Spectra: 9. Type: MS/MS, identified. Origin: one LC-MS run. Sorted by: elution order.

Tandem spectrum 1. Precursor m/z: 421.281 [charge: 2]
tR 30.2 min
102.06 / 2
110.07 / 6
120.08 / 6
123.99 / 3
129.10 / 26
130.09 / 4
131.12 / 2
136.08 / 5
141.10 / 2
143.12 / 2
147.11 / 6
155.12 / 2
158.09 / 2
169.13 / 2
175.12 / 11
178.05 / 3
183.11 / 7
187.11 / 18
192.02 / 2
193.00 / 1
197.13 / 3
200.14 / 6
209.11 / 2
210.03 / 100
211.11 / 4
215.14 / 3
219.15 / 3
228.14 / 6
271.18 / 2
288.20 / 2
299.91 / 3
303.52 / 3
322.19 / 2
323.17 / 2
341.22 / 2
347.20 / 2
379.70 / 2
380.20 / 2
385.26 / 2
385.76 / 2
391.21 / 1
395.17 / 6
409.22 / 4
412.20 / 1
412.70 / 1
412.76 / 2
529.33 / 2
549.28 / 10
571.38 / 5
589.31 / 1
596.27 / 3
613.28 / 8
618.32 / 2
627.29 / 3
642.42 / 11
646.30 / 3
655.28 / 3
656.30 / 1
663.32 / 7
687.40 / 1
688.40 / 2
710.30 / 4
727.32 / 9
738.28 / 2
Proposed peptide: AKAPLTIK, fairly confident, 90%
Identified fragments:
102.06 / 2 = ?
110.07 / 6 = ?
120.08 / 6 = ?
123.99 / 3 = ?
129.10 / 26 = y1-H2O
130.09 / 4 = y1-NH3
131.12 / 2 = ?
136.08 / 5 = ?
141.10 / 2 = ?
143.12 / 2 = ?
147.11 / 6 = y1
155.12 / 2 = ?
158.09 / 2 = ?
169.13 / 2 = ?
175.12 / 11 = ?
178.05 / 3 = ?
183.11 / 7 = b2-NH3
187.11 / 18 = ?
192.02 / 2 = ?
193.00 / 1 = ?
197.13 / 3 = ?
200.14 / 6 = b2
209.11 / 2 = ?
210.03 / 100 = ?
211.11 / 4 = ?
215.14 / 3 = ?
219.15 / 3 = ?
228.14 / 6 = ?
271.18 / 2 = b3
288.20 / 2 = ?
299.91 / 3 = ?
303.52 / 3 = ?
322.19 / 2 = ?
323.17 / 2 = ?
341.22 / 2 = ?
347.20 / 2 = ?
379.70 / 2 = ?
380.20 / 2 = ?
385.26 / 2 = ?
385.76 / 2 = y7²⁺
391.21 / 1 = ?
395.17 / 6 = ?
409.22 / 4 = ?
412.20 / 1 = ?
412.70 / 1 = ?
412.76 / 2 = ?
529.33 / 2 = ?
549.28 / 10 = ?
571.38 / 5 = y5
589.31 / 1 = ?
596.27 / 3 = ?
613.28 / 8 = ?
618.32 / 2 = ?
627.29 / 3 = ?
642.42 / 11 = y6
646.30 / 3 = ?
655.28 / 3 = ?
656.30 / 1 = ?
663.32 / 7 = ?
687.40 / 1 = ?
688.40 / 2 = ?
710.30 / 4 = ?
727.32 / 9 = ?
738.28 / 2 = ?

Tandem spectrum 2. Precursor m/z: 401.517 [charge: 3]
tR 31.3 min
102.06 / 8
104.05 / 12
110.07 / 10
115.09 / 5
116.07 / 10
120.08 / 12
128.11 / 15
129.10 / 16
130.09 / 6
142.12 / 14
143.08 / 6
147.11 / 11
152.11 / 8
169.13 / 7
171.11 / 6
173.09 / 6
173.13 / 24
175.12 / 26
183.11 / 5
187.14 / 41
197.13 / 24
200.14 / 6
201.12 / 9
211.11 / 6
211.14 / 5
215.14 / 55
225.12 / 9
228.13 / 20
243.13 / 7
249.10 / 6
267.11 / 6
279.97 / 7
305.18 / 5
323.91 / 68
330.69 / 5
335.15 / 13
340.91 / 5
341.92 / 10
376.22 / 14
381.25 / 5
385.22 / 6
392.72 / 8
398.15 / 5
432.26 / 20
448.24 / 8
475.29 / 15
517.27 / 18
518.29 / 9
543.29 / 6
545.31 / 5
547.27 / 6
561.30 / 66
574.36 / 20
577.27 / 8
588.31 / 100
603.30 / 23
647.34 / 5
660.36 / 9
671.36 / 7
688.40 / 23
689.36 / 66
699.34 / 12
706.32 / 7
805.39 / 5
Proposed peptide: MEHVEELC[Carbamidomethyl]R, fairly confident, 90%
Identified fragments:
102.06 / 8 = imm(E)
104.05 / 12 = imm(M)
110.07 / 10 = imm(H)
115.09 / 5 = ?
116.07 / 10 = ?
120.08 / 12 = ?
128.11 / 15 = ?
129.10 / 16 = ?
130.09 / 6 = ?
142.12 / 14 = ?
143.08 / 6 = ?
147.11 / 11 = ?
152.11 / 8 = ?
169.13 / 7 = ?
171.11 / 6 = ?
173.09 / 6 = ?
173.13 / 24 = ?
175.12 / 26 = y1
183.11 / 5 = ?
187.14 / 41 = ?
197.13 / 24 = ?
200.14 / 6 = ?
201.12 / 9 = ?
211.11 / 6 = ?
211.14 / 5 = ?
215.14 / 55 = ?
225.12 / 9 = ?
228.13 / 20 = ?
243.13 / 7 = ?
249.10 / 6 = ?
267.11 / 6 = ?
279.97 / 7 = ?
305.18 / 5 = ?
323.91 / 68 = ?
330.69 / 5 = ?
335.15 / 13 = y2
340.91 / 5 = ?
341.92 / 10 = ?
376.22 / 14 = ?
381.25 / 5 = ?
385.22 / 6 = ?
392.72 / 8 = ?
398.15 / 5 = b3
432.26 / 20 = ?
448.24 / 8 = y3
475.29 / 15 = ?
517.27 / 18 = ?
518.29 / 9 = ?
543.29 / 6 = ?
545.31 / 5 = ?
547.27 / 6 = ?
561.30 / 66 = ?
574.36 / 20 = ?
577.27 / 8 = y4
588.31 / 100 = ?
603.30 / 23 = ?
647.34 / 5 = ?
660.36 / 9 = ?
671.36 / 7 = ?
688.40 / 23 = ?
689.36 / 66 = ?
699.34 / 12 = ?
706.32 / 7 = y5
805.39 / 5 = y6

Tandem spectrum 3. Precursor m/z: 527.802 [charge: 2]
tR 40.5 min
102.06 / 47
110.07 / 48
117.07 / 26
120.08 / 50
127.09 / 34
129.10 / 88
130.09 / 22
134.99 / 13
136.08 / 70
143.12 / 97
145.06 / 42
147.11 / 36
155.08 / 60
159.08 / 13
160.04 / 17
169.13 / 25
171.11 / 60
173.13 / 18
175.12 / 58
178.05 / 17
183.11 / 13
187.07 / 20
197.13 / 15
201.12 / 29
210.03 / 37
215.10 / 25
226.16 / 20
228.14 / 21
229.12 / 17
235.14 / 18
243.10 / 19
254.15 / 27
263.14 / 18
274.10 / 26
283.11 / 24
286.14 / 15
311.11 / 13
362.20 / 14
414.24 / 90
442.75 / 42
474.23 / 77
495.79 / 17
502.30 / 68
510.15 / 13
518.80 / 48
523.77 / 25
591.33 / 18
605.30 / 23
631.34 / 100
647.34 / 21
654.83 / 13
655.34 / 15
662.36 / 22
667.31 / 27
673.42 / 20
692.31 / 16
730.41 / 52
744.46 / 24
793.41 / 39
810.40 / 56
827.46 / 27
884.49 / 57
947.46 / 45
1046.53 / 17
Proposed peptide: GLGPVEGANLK, confident, 99%
Identified fragments:
102.06 / 47 = imm(E)
110.07 / 48 = ?
117.07 / 26 = ?
120.08 / 50 = ?
127.09 / 34 = ?
129.10 / 88 = y1-H2O
130.09 / 22 = y1-NH3
134.99 / 13 = ?
136.08 / 70 = ?
143.12 / 97 = a2
145.06 / 42 = ?
147.11 / 36 = y1
155.08 / 60 = ?
159.08 / 13 = ?
160.04 / 17 = ?
169.13 / 25 = ?
171.11 / 60 = b2
173.13 / 18 = ?
175.12 / 58 = ?
178.05 / 17 = ?
183.11 / 13 = ?
187.07 / 20 = ?
197.13 / 15 = ?
201.12 / 29 = ?
210.03 / 37 = ?
215.10 / 25 = ?
226.16 / 20 = ?
228.14 / 21 = b3
229.12 / 17 = ?
235.14 / 18 = ?
243.10 / 19 = ?
254.15 / 27 = internal-GPV
263.14 / 18 = ?
274.10 / 26 = ?
283.11 / 24 = ?
286.14 / 15 = internal-VEG
311.11 / 13 = ?
362.20 / 14 = ?
414.24 / 90 = y8²⁺
442.75 / 42 = y9²⁺
474.23 / 77 = ?
495.79 / 17 = ?
502.30 / 68 = y5
510.15 / 13 = ?
518.80 / 48 = precursor-H2O²⁺
523.77 / 25 = ?
591.33 / 18 = ?
605.30 / 23 = ?
631.34 / 100 = y6
647.34 / 21 = ?
654.83 / 13 = ?
655.34 / 15 = ?
662.36 / 22 = ?
667.31 / 27 = ?
673.42 / 20 = ?
692.31 / 16 = ?
730.41 / 52 = y7
744.46 / 24 = ?
793.41 / 39 = ?
810.40 / 56 = ?
827.46 / 27 = y8
884.49 / 57 = y9
947.46 / 45 = ?
1046.53 / 17 = ?
Looks chimeric with: SGEVYVHYEETIR/3 at m/z 527.93, with b2 145.06, y1 175.12, b3 274.10, y5 647.34, y6 810.40, y7 947.46, y8 1046.53

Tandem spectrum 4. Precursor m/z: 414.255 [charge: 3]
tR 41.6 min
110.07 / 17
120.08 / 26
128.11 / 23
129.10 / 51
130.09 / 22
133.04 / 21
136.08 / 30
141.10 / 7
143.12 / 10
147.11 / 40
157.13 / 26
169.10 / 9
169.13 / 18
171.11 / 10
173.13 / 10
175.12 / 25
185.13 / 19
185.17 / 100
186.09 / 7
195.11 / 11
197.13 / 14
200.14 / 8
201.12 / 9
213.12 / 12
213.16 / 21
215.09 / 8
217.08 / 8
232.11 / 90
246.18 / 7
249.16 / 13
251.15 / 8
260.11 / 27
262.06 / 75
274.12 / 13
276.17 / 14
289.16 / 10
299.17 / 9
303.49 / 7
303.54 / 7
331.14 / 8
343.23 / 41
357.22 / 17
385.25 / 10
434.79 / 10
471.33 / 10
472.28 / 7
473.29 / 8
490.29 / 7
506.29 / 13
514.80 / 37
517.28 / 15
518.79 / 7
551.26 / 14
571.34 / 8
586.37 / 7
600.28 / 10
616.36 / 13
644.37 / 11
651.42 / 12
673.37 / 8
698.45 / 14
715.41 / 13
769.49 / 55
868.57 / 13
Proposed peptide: VIC[Carbamidomethyl]VANLKPVK, confident, 99%
Identified fragments:
110.07 / 17 = ?
120.08 / 26 = ?
128.11 / 23 = ?
129.10 / 51 = y1-H2O
130.09 / 22 = y1-NH3
133.04 / 21 = imm(C(cam))
136.08 / 30 = ?
141.10 / 7 = ?
143.12 / 10 = ?
147.11 / 40 = y1
157.13 / 26 = ?
169.10 / 9 = ?
169.13 / 18 = ?
171.11 / 10 = ?
173.13 / 10 = ?
175.12 / 25 = ?
185.13 / 19 = ?
185.17 / 100 = a2
186.09 / 7 = ?
195.11 / 11 = ?
197.13 / 14 = ?
200.14 / 8 = ?
201.12 / 9 = ?
213.12 / 12 = ?
213.16 / 21 = b2
215.09 / 8 = ?
217.08 / 8 = ?
232.11 / 90 = ?
246.18 / 7 = y2
249.16 / 13 = ?
251.15 / 8 = ?
260.11 / 27 = ?
262.06 / 75 = ?
274.12 / 13 = ?
276.17 / 14 = ?
289.16 / 10 = ?
299.17 / 9 = internal-ANL
303.49 / 7 = ?
303.54 / 7 = ?
331.14 / 8 = internal-C[Carbamidomethyl]VA
343.23 / 41 = y3
357.22 / 17 = ?
385.25 / 10 = y7²⁺
434.79 / 10 = y8²⁺
471.33 / 10 = y4
472.28 / 7 = ?
473.29 / 8 = ?
490.29 / 7 = ?
506.29 / 13 = y9-NH3²⁺
514.80 / 37 = y9²⁺
517.28 / 15 = ?
518.79 / 7 = ?
551.26 / 14 = ?
571.34 / 8 = y10²⁺
586.37 / 7 = ?
600.28 / 10 = ?
616.36 / 13 = ?
644.37 / 11 = ?
651.42 / 12 = ?
673.37 / 8 = ?
698.45 / 14 = y6
715.41 / 13 = ?
769.49 / 55 = y7
868.57 / 13 = y8

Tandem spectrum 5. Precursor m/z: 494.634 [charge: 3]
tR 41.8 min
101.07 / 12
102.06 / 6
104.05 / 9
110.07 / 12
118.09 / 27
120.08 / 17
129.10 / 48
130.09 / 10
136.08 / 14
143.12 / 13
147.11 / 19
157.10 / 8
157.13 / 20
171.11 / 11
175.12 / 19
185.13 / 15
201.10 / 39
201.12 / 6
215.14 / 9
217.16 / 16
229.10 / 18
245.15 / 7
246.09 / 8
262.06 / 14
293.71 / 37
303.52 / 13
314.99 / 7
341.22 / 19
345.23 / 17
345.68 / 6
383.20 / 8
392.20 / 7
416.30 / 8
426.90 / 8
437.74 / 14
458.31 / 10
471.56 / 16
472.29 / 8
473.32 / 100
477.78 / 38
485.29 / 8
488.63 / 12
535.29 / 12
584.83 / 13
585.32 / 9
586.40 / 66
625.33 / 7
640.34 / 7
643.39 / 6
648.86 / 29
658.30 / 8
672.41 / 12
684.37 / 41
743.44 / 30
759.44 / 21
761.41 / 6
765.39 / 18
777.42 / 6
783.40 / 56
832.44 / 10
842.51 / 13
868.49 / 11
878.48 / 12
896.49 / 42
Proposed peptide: ELRPETGLLGIRK, confident, 99%
Identified fragments:
101.07 / 12 = ?
102.06 / 6 = a1
104.05 / 9 = ?
110.07 / 12 = ?
118.09 / 27 = ?
120.08 / 17 = ?
129.10 / 48 = y1-H2O
130.09 / 10 = y1-NH3
136.08 / 14 = ?
143.12 / 13 = ?
147.11 / 19 = y1
157.10 / 8 = ?
157.13 / 20 = ?
171.11 / 11 = ?
175.12 / 19 = ?
185.13 / 15 = ?
201.10 / 39 = ?
201.12 / 6 = ?
215.14 / 9 = a2
217.16 / 16 = ?
229.10 / 18 = ?
245.15 / 7 = ?
246.09 / 8 = ?
262.06 / 14 = ?
293.71 / 37 = y5²⁺
303.52 / 13 = ?
314.99 / 7 = ?
341.22 / 19 = internal-GLLG
345.23 / 17 = ?
345.68 / 6 = ?
383.20 / 8 = b7-H2O²⁺
392.20 / 7 = b7²⁺
416.30 / 8 = y3
426.90 / 8 = ?
437.74 / 14 = ?
458.31 / 10 = ?
471.56 / 16 = ?
472.29 / 8 = ?
473.32 / 100 = y4
477.78 / 38 = ?
485.29 / 8 = y9-NH3²⁺
488.63 / 12 = precursor-H2O³⁺
535.29 / 12 = ?
584.83 / 13 = ?
585.32 / 9 = ?
586.40 / 66 = y5
625.33 / 7 = b5
640.34 / 7 = ?
643.39 / 6 = ?
648.86 / 29 = ?
658.30 / 8 = ?
672.41 / 12 = ?
684.37 / 41 = ?
743.44 / 30 = ?
759.44 / 21 = ?
761.41 / 6 = ?
765.39 / 18 = b7-H2O
777.42 / 6 = ?
783.40 / 56 = b7
832.44 / 10 = ?
842.51 / 13 = ?
868.49 / 11 = a8
878.48 / 12 = b8-H2O
896.49 / 42 = b8

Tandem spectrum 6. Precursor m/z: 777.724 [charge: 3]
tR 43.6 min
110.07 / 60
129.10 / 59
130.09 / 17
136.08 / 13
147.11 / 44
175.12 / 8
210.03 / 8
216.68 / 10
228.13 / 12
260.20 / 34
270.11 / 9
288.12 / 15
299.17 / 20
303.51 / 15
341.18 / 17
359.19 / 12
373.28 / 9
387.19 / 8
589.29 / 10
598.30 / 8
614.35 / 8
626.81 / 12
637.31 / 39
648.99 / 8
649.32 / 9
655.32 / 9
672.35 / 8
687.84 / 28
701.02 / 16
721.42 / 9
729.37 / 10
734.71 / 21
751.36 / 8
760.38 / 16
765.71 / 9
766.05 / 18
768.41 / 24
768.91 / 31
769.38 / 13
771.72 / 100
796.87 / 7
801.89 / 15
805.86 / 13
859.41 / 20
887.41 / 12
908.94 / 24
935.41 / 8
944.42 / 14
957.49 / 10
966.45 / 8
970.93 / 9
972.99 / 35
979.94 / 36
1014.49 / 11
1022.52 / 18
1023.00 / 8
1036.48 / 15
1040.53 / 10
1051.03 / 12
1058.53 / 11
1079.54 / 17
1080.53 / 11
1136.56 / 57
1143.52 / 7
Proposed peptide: ETGVKVDVETHGGGEDYNALLK, confident, 99%
Identified fragments:
110.07 / 60 = imm(H)
129.10 / 59 = y1-H2O
130.09 / 17 = y1-NH3
136.08 / 13 = imm(Y)
147.11 / 44 = y1
175.12 / 8 = ?
210.03 / 8 = ?
216.68 / 10 = ?
228.13 / 12 = ?
260.20 / 34 = y2
270.11 / 9 = b3-H2O
288.12 / 15 = b3
299.17 / 20 = internal-NAL
303.51 / 15 = ?
341.18 / 17 = ?
359.19 / 12 = a4
373.28 / 9 = y3
387.19 / 8 = b4
589.29 / 10 = b11-H2O²⁺
598.30 / 8 = b11²⁺
614.35 / 8 = b6
626.81 / 12 = b12²⁺
637.31 / 39 = y12²⁺
648.99 / 8 = ?
649.32 / 9 = ?
655.32 / 9 = b13²⁺
672.35 / 8 = ?
687.84 / 28 = y13²⁺
701.02 / 16 = y20³⁺
721.42 / 9 = y6
729.37 / 10 = b7
734.71 / 21 = y21³⁺
751.36 / 8 = ?
760.38 / 16 = ?
765.71 / 9 = ?
766.05 / 18 = ?
768.41 / 24 = ?
768.91 / 31 = ?
769.38 / 13 = ?
771.72 / 100 = precursor-H2O³⁺
796.87 / 7 = b16-H2O²⁺
801.89 / 15 = y15²⁺
805.86 / 13 = b16²⁺
859.41 / 20 = y16²⁺
887.41 / 12 = b17²⁺
908.94 / 24 = y17²⁺
935.41 / 8 = b18-H2O²⁺
944.42 / 14 = b18²⁺
957.49 / 10 = b9
966.45 / 8 = ?
970.93 / 9 = b19-H2O²⁺
972.99 / 35 = y18²⁺
979.94 / 36 = b19²⁺
1014.49 / 11 = ?
1022.52 / 18 = y9
1023.00 / 8 = ?
1036.48 / 15 = b20²⁺
1040.53 / 10 = b10-H2O
1051.03 / 12 = y20²⁺
1058.53 / 11 = b10
1079.54 / 17 = y10
1080.53 / 11 = ?
1136.56 / 57 = y11
1143.52 / 7 = ?

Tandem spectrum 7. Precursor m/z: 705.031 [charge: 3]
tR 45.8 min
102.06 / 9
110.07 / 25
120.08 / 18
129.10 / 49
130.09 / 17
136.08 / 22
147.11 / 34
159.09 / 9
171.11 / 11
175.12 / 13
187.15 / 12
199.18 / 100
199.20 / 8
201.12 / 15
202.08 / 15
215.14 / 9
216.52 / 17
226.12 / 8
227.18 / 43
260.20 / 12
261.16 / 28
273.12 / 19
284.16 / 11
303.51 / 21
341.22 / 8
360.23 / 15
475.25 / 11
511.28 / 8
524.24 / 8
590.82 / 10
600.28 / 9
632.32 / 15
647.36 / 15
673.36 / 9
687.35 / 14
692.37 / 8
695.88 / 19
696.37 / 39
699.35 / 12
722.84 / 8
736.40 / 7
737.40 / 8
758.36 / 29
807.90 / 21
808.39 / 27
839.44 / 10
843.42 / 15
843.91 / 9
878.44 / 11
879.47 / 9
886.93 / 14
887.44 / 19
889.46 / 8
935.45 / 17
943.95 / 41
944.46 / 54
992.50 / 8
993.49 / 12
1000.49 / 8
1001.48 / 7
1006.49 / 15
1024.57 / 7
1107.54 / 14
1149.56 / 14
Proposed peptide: LLNSAVANAEHNYQLDVNK, confident, 99%
Identified fragments:
102.06 / 9 = imm(E)
110.07 / 25 = imm(H)
120.08 / 18 = ?
129.10 / 49 = y1-H2O
130.09 / 17 = y1-NH3
136.08 / 22 = imm(Y)
147.11 / 34 = y1
159.09 / 9 = ?
171.11 / 11 = internal-AV
175.12 / 13 = ?
187.15 / 12 = ?
199.18 / 100 = a2
199.20 / 8 = ?
201.12 / 15 = ?
202.08 / 15 = internal-NS
215.14 / 9 = ?
216.52 / 17 = ?
226.12 / 8 = ?
227.18 / 43 = b2
260.20 / 12 = ?
261.16 / 28 = y2
273.12 / 19 = internal-NSA
284.16 / 11 = ?
303.51 / 21 = ?
341.22 / 8 = b3
360.23 / 15 = y3
475.25 / 11 = y4
511.28 / 8 = ?
524.24 / 8 = ?
590.82 / 10 = ?
600.28 / 9 = ?
632.32 / 15 = ?
647.36 / 15 = ?
673.36 / 9 = ?
687.35 / 14 = ?
692.37 / 8 = ?
695.88 / 19 = ?
696.37 / 39 = ?
699.35 / 12 = b13²⁺
722.84 / 8 = y12²⁺
736.40 / 7 = ?
737.40 / 8 = ?
758.36 / 29 = y13²⁺
807.90 / 21 = y14²⁺
808.39 / 27 = y14²⁺+i
839.44 / 10 = ?
843.42 / 15 = y15²⁺
843.91 / 9 = ?
878.44 / 11 = y16-NH3²⁺
879.47 / 9 = y7
886.93 / 14 = y16²⁺
887.44 / 19 = ?
889.46 / 8 = ?
935.45 / 17 = y17-NH3²⁺
943.95 / 41 = y17²⁺
944.46 / 54 = y17²⁺+i
992.50 / 8 = ?
993.49 / 12 = y8
1000.49 / 8 = y18²⁺
1001.48 / 7 = ?
1006.49 / 15 = ?
1024.57 / 7 = ?
1107.54 / 14 = ?
1149.56 / 14 = ?

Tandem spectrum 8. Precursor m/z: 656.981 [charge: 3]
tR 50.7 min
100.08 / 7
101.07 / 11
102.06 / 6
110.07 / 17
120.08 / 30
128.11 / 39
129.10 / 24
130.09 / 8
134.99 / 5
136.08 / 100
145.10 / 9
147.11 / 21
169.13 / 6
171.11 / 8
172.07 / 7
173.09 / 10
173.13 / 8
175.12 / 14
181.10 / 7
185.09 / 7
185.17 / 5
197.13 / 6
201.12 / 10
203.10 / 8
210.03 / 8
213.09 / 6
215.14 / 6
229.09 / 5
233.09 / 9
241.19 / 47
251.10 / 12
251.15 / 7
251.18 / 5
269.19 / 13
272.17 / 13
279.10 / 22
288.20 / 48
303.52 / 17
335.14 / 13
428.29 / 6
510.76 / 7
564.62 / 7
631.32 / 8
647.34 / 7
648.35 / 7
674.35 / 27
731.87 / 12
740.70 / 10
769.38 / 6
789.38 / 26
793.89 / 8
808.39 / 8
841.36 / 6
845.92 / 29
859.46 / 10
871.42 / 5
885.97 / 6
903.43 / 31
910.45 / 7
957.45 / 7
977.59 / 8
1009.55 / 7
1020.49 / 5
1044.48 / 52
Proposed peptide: YDIDDIRHFYNNDLR, confident, 99%
Identified fragments:
100.08 / 7 = ?
101.07 / 11 = ?
102.06 / 6 = ?
110.07 / 17 = imm(H)
120.08 / 30 = imm(F)
128.11 / 39 = ?
129.10 / 24 = ?
130.09 / 8 = ?
134.99 / 5 = ?
136.08 / 100 = imm(Y)
145.10 / 9 = ?
147.11 / 21 = ?
169.13 / 6 = ?
171.11 / 8 = ?
172.07 / 7 = ?
173.09 / 10 = ?
173.13 / 8 = ?
175.12 / 14 = y1
181.10 / 7 = ?
185.09 / 7 = ?
185.17 / 5 = ?
197.13 / 6 = ?
201.12 / 10 = ?
203.10 / 8 = ?
210.03 / 8 = ?
213.09 / 6 = ?
215.14 / 6 = ?
229.09 / 5 = internal-NN
233.09 / 9 = ?
241.19 / 47 = ?
251.10 / 12 = a2
251.15 / 7 = ?
251.18 / 5 = ?
269.19 / 13 = ?
272.17 / 13 = ?
279.10 / 22 = b2
288.20 / 48 = y2
303.52 / 17 = ?
335.14 / 13 = ?
428.29 / 6 = ?
510.76 / 7 = ?
564.62 / 7 = ?
631.32 / 8 = y5
647.34 / 7 = ?
648.35 / 7 = ?
674.35 / 27 = y10²⁺
731.87 / 12 = y11²⁺
740.70 / 10 = ?
769.38 / 6 = ?
789.38 / 26 = y12²⁺
793.89 / 8 = ?
808.39 / 8 = ?
841.36 / 6 = b13²⁺
845.92 / 29 = y13²⁺
859.46 / 10 = ?
871.42 / 5 = ?
885.97 / 6 = ?
903.43 / 31 = y14²⁺
910.45 / 7 = ?
957.45 / 7 = ?
977.59 / 8 = ?
1009.55 / 7 = ?
1020.49 / 5 = ?
1044.48 / 52 = ?

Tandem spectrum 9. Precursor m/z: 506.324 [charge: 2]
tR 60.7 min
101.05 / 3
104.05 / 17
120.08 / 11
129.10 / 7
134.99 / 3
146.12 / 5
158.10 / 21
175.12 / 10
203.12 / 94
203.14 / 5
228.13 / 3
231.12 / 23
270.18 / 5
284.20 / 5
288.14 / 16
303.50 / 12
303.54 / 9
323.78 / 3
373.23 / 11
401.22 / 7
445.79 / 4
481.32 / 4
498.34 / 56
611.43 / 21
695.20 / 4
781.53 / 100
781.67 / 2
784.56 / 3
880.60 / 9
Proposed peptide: MVGLIPILR, confident, 99%
Identified fragments:
101.05 / 3 = ?
104.05 / 17 = imm(M)
120.08 / 11 = ?
129.10 / 7 = ?
134.99 / 3 = ?
146.12 / 5 = ?
158.10 / 21 = ?
175.12 / 10 = y1
203.12 / 94 = a2
203.14 / 5 = ?
228.13 / 3 = ?
231.12 / 23 = b2
270.18 / 5 = internal-VGL
284.20 / 5 = internal-GLI
288.14 / 16 = b3
303.50 / 12 = ?
303.54 / 9 = ?
323.78 / 3 = ?
373.23 / 11 = a4
401.22 / 7 = b4
445.79 / 4 = ?
481.32 / 4 = ?
498.34 / 56 = y4
611.43 / 21 = y5
695.20 / 4 = ?
781.53 / 100 = y7
781.67 / 2 = ?
784.56 / 3 = ?
880.60 / 9 = y8

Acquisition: The sample is from Cohnella sp. Culture supernatants in LDS buffer, short NuPAGE run, in-gel trypsin digestion; nanoLC C18 110 min gradient on Q Exactive HF-X, positive DDA HCD; MaxQuant LFQ. Sample details: strain: 56 VKM B-36720; genome: JAZDQE000000000; material: culture supernatant (secretome); extract: in-gel tryptic digest. Enzyme used for proteolysis: trypsin. Fragmentation by HCD.